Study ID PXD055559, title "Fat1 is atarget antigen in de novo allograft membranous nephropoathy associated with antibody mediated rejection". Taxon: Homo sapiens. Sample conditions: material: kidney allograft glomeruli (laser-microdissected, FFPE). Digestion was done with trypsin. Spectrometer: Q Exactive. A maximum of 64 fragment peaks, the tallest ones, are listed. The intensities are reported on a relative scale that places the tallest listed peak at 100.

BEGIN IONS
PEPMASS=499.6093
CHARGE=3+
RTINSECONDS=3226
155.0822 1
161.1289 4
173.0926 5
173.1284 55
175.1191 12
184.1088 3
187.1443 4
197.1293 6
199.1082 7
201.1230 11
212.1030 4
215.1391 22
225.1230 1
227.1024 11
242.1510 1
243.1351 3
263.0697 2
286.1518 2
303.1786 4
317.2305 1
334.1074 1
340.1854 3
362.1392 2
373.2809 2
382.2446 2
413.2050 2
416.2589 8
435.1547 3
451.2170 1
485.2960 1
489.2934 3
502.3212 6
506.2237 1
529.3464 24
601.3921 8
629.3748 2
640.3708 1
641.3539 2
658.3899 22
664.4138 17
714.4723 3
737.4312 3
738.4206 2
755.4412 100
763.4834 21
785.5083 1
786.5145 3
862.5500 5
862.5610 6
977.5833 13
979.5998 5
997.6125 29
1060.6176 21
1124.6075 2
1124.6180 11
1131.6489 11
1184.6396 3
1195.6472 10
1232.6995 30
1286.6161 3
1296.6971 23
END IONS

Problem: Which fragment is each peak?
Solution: 173.1284 = a2, 175.1191 = y1, 201.1230 = b2, 317.2305 = y2, 334.1074 = internal-AM(+15.99)D, 362.1392 = internal-M(+15.99)DV, 382.2446 = y6^2, 435.1547 = internal-TAM(+15.99)D, 489.2934 = y8^2, 664.4138 = y5, 763.4834 = y6, 862.5500 = y7, 977.5833 = y8, 1060.6176 = y9-CH4SO, 1124.6180 = y9, 1131.6489 = y10-CH4SO, 1195.6472 = y10, 1232.6995 = y11-CH4SO, 1296.6971 = y11

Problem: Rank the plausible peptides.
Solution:
1. TVTAM(+15.99)DVVYALK(+14.02)R | 90%